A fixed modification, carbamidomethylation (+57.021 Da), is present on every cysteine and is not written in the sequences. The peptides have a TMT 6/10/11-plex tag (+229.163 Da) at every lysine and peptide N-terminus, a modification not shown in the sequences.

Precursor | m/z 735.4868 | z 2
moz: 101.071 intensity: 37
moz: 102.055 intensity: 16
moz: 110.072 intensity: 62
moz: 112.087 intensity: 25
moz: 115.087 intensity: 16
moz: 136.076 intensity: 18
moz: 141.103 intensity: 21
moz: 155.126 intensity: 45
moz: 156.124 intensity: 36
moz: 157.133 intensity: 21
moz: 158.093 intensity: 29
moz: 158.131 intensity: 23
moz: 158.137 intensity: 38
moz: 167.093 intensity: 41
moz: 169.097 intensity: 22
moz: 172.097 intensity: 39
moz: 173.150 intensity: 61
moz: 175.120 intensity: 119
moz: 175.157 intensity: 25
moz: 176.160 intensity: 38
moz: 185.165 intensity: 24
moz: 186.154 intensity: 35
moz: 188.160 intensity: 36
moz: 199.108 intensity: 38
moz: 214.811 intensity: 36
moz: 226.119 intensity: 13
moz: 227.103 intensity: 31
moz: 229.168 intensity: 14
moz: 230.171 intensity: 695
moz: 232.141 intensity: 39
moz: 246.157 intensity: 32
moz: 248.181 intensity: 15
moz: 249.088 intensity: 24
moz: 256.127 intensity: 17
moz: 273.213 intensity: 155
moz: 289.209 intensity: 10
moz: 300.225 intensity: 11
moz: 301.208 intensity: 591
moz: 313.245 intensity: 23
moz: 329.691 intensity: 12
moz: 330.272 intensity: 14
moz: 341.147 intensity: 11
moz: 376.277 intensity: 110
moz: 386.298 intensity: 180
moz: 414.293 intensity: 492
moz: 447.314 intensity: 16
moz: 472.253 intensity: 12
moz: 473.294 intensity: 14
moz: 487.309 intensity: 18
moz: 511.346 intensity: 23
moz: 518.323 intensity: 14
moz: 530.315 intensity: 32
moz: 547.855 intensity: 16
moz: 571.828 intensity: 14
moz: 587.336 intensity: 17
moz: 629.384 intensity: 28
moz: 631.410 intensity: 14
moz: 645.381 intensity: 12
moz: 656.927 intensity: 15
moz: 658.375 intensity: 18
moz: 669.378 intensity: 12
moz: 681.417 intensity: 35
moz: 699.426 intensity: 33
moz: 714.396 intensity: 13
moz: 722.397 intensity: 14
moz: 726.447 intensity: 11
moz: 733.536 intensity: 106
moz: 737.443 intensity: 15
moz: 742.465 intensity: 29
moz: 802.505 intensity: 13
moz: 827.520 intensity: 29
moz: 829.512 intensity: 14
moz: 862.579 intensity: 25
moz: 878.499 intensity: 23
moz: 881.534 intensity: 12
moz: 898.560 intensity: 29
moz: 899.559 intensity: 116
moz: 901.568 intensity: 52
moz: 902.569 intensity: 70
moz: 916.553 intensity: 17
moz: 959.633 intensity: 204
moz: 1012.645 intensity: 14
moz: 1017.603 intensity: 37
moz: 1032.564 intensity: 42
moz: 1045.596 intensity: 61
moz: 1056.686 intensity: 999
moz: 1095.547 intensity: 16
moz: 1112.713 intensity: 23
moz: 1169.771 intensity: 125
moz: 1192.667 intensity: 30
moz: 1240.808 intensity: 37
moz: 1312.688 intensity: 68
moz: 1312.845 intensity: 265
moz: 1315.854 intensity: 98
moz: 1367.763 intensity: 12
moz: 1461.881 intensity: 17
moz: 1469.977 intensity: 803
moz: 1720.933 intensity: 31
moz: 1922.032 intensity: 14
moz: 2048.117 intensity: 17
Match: ALPPEKK, probability 95%
Chemical formula: C60[13C]12H123N12[15N]3O16
Theoretical neutral mass: 1468.9586 Da
Intensity explained: 65%
Ions assigned:
- 102.06: immonium E
- 199.11: int PE-CO
- 227.10: int PE
- 230.17: intact tag
- 273.21: a1
- 301.21: b1
- 376.28: y1
- 386.30: a2
- 414.29: b2
- 487.31: int EK
- 511.35: b3
- 547.86: b6²⁺
- 681.42: int PPEK
- 733.54: y2
- 737.44: b5
- 862.58: y3
- 959.63: y4
- 1056.69: y5
- 1169.77: y6
- 1469.98: prec

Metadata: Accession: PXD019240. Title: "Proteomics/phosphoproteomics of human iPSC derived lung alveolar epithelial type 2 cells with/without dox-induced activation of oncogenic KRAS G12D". The sample was prepared from Homo sapiens. The peptides result from digestion with trypsin. Instrument for these spectra: Q Exactive HF-X. Multiply charged fragments may be listed at their singly charged m/z, since the data were charge-deconvoluted.